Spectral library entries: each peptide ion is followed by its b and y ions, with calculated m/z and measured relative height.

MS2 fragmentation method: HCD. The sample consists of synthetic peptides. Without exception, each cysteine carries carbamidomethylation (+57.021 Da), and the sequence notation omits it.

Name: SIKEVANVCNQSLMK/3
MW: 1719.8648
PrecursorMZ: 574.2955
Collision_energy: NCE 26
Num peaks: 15
147.113 424 y1
201.123 453 b2
278.153 140 y2
371.708 99 b7²⁺
391.237 99 y3
421.243 134 b8²⁺
440.704 147 y7²⁺
478.269 288 y4
557.329 89 b5
628.366 170 b6
720.371 699 y6
742.409 596 b7
760.882 150 y13²⁺
880.402 999 y7
979.470 153 y8

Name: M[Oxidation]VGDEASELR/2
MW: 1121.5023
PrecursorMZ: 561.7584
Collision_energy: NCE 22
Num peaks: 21
175.119 82 y1
247.111 652 b2
288.203 151 y2
304.133 117 b3
352.682 3 y6²⁺
410.196 3 y7²⁺
417.246 68 y3
419.159 131 b4
438.707 6 y8²⁺
488.241 12 y9²⁺
504.278 217 y4
548.202 123 b5
575.315 280 y5
619.239 60 b6
704.357 151 y6
706.271 13 b7
819.384 136 y7
835.314 30 b8
876.406 999 y8
948.398 15 b9
975.474 62 y9

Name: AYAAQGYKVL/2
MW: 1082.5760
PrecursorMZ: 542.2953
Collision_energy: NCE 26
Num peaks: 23
132.102 225 y1
231.170 179 y2
235.108 871 b2
306.145 661 b3
354.208 89 y6²⁺
359.265 172 y3
377.182 194 b4
389.727 35 y7²⁺
425.245 63 y8²⁺
427.214 60 b8²⁺
476.748 35 b9²⁺
505.241 113 b5
506.777 89 y9²⁺
522.329 76 y4
562.262 52 b6
579.350 459 y5
707.409 317 y6
725.325 186 b7
778.446 584 y7
849.483 999 y8
853.420 227 b8
952.489 325 b9
1012.546 36 y9

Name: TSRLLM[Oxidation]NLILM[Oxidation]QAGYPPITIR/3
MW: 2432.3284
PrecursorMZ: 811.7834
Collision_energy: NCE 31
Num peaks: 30
175.119 125 y1
288.203 25 y2
300.197 31 y5²⁺
345.188 14 b3
348.724 235 y6²⁺
389.251 99 y3
416.721 84 b7²⁺
430.255 14 y7²⁺
473.263 188 b8²⁺
529.805 102 b9²⁺
571.356 41 b5
586.347 45 b10²⁺
599.388 106 y5
659.865 68 b11²⁺
696.440 999 y6
718.392 58 b6
723.894 27 b12²⁺
759.413 88 b13²⁺
787.923 16 b14²⁺
832.435 94 b7
859.504 120 y7
916.525 799 y8
945.519 211 b8
987.562 289 y9
1058.603 345 b9
1115.621 156 y10
1171.687 212 b10
1262.656 58 y11
1318.722 60 b11
1375.740 40 y12

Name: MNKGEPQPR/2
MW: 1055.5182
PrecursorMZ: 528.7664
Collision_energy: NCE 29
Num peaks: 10
175.119 58 y1
272.172 81 y2
406.225 426 y7²⁺
463.246 291 y8²⁺
497.283 762 y4
560.250 146 b5
626.326 91 y5
683.347 999 y6
811.442 349 y7
925.485 98 y8

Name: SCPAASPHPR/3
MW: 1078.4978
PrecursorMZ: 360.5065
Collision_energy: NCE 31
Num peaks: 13
175.119 252 y1
205.119 91 y3²⁺
248.070 267 b2
253.645 92 y4²⁺
272.172 403 y2
297.161 52 y5²⁺
332.680 64 y6²⁺
409.231 91 y3
416.725 176 y8²⁺
506.283 829 y4
593.315 505 y5
664.353 999 y6
735.390 907 y7

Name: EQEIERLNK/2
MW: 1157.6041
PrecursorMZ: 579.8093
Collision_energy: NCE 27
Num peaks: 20
147.113 399 y1
258.108 600 b2
261.156 335 y2
374.240 115 y3
386.737 125 y6²⁺
387.151 287 b3
393.193 7 b6²⁺
449.735 11 b7²⁺
451.259 215 y7²⁺
500.235 51 b4
515.288 493 y8²⁺
530.341 401 y4
629.278 37 b5
659.383 670 y5
772.468 571 y6
785.379 79 b6
898.463 134 b7
901.510 999 y7
1012.506 285 b8
1029.569 14 y8

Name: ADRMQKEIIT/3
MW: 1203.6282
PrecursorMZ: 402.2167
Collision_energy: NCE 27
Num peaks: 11
120.066 999 y1
187.071 49 b2
365.687 44 b6²⁺
430.208 320 b7²⁺
486.750 796 b8²⁺
543.292 74 b9²⁺
567.303 58 y9²⁺
602.271 178 b5
730.366 92 b6
859.409 151 b7
972.493 90 b8

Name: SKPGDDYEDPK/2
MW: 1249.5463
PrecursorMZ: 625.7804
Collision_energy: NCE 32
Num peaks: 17
147.113 78 y1
216.134 266 b2
244.166 999 y2
313.187 10 b3
359.193 19 y3
485.235 11 b5
488.235 15 y4
518.217 264 y9²⁺
582.264 14 y10²⁺
600.262 18 b6
651.298 58 y5
766.325 39 y6
881.352 27 y7
892.368 12 b8
938.374 100 y8
1007.395 276 b9
1035.427 644 y9